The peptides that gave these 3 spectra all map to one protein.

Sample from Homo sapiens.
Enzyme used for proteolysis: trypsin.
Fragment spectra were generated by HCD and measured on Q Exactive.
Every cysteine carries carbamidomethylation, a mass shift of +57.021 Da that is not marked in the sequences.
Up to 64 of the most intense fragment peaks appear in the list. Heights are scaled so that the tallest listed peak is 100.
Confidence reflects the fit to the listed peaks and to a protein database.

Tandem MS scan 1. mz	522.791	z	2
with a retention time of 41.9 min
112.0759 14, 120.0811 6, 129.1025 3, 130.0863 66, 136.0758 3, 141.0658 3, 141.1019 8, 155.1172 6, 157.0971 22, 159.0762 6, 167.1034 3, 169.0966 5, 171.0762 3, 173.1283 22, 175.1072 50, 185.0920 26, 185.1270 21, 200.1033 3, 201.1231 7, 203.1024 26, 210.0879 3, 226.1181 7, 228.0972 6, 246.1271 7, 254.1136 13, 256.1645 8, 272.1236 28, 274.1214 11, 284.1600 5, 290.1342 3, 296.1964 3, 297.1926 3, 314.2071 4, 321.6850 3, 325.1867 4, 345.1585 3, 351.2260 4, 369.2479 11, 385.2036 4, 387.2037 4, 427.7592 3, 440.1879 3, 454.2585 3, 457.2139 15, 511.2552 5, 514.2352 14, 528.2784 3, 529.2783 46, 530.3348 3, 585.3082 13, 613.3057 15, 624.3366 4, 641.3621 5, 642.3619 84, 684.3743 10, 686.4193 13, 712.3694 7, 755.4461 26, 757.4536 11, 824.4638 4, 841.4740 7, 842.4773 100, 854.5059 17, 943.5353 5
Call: TTSILCLAR[+10.0083] (99%)
Fragment matches: 173.1283 -> SI-CO internal, 175.1072 -> a2, 185.0920 -> b2-H2O, 185.1270 -> y1, 201.1231 -> SI internal, 203.1024 -> b2, 246.1271 -> LC-CO internal, 256.1645 -> y2, 272.1236 -> b3-H2O, 274.1214 -> LC internal, 290.1342 -> b3, 296.1964 -> SIL-H2O internal, 314.2071 -> SIL internal, 321.6850 -> y5 2+, 345.1585 -> CLA internal, 369.2479 -> y3, 385.2036 -> b4-H2O, 387.2037 -> ILC internal, 529.2783 -> y4, 642.3619 -> y5, 755.4461 -> y6, 824.4638 -> y7-H2O, 842.4773 -> y7

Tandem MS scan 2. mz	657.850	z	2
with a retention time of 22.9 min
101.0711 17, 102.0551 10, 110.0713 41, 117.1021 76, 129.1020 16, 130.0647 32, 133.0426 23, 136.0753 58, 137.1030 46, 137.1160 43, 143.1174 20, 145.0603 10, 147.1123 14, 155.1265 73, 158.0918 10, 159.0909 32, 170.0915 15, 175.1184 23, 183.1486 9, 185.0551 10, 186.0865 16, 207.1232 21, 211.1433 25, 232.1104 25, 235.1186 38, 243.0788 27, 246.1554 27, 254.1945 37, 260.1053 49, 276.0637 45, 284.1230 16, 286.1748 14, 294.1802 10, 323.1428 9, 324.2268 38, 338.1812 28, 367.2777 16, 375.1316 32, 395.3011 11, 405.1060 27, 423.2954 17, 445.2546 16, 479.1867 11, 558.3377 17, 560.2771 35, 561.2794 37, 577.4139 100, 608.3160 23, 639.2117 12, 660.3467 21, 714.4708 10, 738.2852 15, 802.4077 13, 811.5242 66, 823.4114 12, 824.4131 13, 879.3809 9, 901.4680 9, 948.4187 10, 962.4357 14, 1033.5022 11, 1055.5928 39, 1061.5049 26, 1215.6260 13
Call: VCDEPHPLLVK[+8.0142] (99%)
Fragment matches: 102.0551 -> immonium E, 110.0713 -> immonium H, 133.0426 -> immonium C(cam), 137.1160 -> y1-H2O, 155.1265 -> y1, 232.1104 -> a2, 254.1945 -> y2, 260.1053 -> b2, 324.2268 -> PLL internal, 367.2777 -> y3, 375.1316 -> b3, 405.1060 -> CDE internal, 423.2954 -> PLLV internal, 445.2546 -> PHPL internal, 479.1867 -> DEPH internal, 558.3377 -> PHPLL internal, 577.4139 -> y5, 608.3160 -> y10 2+, 714.4708 -> y6, 738.2852 -> b6, 811.5242 -> y7, 948.4187 -> b8, 1033.5022 -> a9, 1055.5928 -> y9, 1061.5049 -> b9, 1215.6260 -> y10

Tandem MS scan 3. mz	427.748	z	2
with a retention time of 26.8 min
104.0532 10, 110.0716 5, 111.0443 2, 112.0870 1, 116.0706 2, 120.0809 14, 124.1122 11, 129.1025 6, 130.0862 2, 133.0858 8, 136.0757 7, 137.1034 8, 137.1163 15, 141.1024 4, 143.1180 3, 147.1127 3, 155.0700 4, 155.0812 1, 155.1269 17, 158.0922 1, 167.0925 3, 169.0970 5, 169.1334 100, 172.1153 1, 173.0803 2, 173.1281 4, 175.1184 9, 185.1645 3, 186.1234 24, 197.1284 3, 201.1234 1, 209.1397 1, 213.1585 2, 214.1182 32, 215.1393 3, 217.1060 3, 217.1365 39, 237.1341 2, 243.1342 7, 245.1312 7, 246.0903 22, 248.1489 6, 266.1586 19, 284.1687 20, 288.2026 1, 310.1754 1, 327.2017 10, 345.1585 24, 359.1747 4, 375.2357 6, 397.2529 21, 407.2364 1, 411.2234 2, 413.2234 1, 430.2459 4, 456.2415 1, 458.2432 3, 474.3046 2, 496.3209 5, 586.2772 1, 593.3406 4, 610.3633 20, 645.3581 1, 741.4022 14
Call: LMNVIEK[+8.0142] (99%)
Fragment matches: 104.0532 -> immonium M, 137.1163 -> y1-H2O, 155.1269 -> y1, 217.1365 -> a2, 245.1312 -> b2, 266.1586 -> y2-H2O, 284.1687 -> y2, 327.2017 -> NVI internal, 345.1585 -> MNV internal, 359.1747 -> b3, 397.2529 -> y3, 430.2459 -> a4, 456.2415 -> NVIE internal, 458.2432 -> b4, 496.3209 -> y4, 593.3406 -> y5-NH3, 610.3633 -> y5, 741.4022 -> y6

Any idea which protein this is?
Replication factor C subunit 2 (RFC2, P35250).

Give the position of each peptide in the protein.
TTSILCLAR (83-91), LMNVIEK (202-208), VCDEPHPLLVK (254-264).

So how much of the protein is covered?
covered=27; length=354 residues; coverage=8%